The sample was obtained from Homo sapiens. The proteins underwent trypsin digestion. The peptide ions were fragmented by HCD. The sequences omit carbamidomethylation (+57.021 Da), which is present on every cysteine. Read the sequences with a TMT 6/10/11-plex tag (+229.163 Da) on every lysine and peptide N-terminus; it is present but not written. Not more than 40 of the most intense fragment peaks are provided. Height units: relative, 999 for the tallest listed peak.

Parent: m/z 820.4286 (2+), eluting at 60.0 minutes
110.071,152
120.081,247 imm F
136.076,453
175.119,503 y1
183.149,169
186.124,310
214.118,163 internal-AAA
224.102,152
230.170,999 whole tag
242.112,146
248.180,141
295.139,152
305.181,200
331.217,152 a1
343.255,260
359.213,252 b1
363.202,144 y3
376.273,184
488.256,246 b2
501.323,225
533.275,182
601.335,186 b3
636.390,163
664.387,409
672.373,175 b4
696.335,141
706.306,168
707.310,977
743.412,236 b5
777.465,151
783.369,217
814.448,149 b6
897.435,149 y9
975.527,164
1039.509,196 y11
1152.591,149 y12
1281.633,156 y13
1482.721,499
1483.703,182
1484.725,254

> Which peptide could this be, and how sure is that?
EELAAASSAAFSTR [high]

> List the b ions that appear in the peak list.
b1, b2, b3, b4, b5 and b6.

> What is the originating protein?
Serine/threonine-protein kinase N1 (PKN1, Q16512), residues 290 to 303.